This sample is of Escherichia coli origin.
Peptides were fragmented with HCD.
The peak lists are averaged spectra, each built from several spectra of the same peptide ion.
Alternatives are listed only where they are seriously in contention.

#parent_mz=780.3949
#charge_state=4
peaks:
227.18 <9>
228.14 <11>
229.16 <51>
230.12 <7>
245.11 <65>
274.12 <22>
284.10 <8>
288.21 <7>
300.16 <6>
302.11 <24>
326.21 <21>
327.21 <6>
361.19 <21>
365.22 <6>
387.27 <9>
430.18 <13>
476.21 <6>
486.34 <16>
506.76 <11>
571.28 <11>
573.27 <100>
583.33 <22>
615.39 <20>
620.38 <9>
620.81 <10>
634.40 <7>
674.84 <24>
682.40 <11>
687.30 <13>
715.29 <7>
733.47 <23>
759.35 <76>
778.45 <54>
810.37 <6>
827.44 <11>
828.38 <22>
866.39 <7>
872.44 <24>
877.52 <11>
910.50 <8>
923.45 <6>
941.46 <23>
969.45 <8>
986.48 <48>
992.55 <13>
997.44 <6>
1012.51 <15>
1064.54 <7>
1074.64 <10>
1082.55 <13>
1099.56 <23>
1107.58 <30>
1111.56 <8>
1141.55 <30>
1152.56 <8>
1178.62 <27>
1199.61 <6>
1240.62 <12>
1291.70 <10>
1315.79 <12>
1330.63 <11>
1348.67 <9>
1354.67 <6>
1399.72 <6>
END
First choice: DWQPEVKLDLDTASTQLADDVYEVVLR (prob. 99%)
Modifications: none | Calculated mass: 3117.5506 Da | Share of listed intensity explained: 24% | Bonds covered: 13 of 26
Explained peaks: 274.12 (a2); 284.10 (b2-H2O); 288.21 (y2); 300.16 (internal LAD); 302.11 (b2); 387.27 (y3); 430.18 (b3); 486.34 (y4); 615.39 (y5); 778.45 (y6); 877.52 (y7); 992.55 (y8); 1107.58 (y9); 1111.56 (b9); 1178.62 (y10); 1291.70 (y11)